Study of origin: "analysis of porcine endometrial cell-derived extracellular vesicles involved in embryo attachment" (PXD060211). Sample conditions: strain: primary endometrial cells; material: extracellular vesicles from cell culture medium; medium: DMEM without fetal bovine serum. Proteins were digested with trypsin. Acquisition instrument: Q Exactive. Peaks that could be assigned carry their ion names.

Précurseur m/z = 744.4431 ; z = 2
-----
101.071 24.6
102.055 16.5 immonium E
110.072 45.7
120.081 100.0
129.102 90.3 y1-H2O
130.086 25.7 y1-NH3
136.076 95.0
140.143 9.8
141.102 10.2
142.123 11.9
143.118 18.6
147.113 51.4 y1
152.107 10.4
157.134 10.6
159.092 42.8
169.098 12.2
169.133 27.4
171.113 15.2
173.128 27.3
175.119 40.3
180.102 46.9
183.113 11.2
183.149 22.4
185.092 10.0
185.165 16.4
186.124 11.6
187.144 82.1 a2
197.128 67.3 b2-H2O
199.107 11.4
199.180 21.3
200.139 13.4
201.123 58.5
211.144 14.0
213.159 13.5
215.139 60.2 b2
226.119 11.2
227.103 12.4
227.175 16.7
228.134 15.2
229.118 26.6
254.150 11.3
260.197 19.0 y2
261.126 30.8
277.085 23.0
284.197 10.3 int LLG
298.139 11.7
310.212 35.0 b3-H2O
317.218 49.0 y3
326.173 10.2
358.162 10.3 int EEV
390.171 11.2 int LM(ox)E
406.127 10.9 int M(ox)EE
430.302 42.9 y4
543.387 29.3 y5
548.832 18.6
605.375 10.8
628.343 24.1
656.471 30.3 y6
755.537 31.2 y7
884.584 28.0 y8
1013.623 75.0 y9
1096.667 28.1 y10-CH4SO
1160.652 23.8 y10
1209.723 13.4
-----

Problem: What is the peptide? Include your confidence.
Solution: LTLM(ox)EEVLLLGLK - very high, 99%

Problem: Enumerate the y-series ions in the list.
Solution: y1, y2, y3, y4, y5, y6, y7, y8, y9 and y10.

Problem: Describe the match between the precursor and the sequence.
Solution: The calculated m/z comes out at 744.4413, for an error of +2.4 ppm.

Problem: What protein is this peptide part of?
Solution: Golgi phosphoprotein 3 (GOLPH3, M3V855), residues 60 to 72 (not unique: other genes encoding it, 2).

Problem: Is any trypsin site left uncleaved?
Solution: None present.